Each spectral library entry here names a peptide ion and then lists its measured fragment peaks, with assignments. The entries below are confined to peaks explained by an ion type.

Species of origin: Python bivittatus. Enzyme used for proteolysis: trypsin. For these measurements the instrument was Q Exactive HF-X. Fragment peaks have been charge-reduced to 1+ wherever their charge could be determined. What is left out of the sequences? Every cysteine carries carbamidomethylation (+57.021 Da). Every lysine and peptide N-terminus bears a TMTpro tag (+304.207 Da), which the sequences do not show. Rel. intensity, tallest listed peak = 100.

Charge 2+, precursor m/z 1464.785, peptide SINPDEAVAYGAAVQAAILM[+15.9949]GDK
305.214 18 tag ion
392.246 43 b1
451.320 72 y1
477.334 8 a2
487.320 5 b2-H2O
505.331 36 b2
566.348 11 y2
591.379 14 a3
619.373 100 b3
623.368 48 y3
706.405 32 y4-CH4SO
716.425 7 b4
770.402 24 y4
819.489 42 y5-CH4SO
831.453 55 b5
883.487 38 y5
932.502 7 a6
932.573 21 y6-CH4SO
960.495 50 b6
996.572 16 y6
1003.535 10 a7
1003.611 24 y7-CH4SO
1031.532 82 b7
1067.608 17 y7
1074.648 17 y8-CH4SO
1102.604 10 a8
1130.599 94 b8
1138.645 15 y8
1201.638 48 b9
1249.678 6 y9-NH3
1266.706 16 y9
1301.771 10 y10-CH4SO
1336.701 7 a10
1364.697 42 b10
1372.809 12 y11-CH4SO
1421.712 29 b11
1436.805 8 y11
1492.764 23 b12
1500.868 20 y13-CH4SO
1507.850 5 y12
1563.801 21 b13
1662.859 18 b14
1727.927 9 y14
1734.968 17 y15-CH4SO
1798.971 15 y15
1861.952 8 b16
Conf.: secure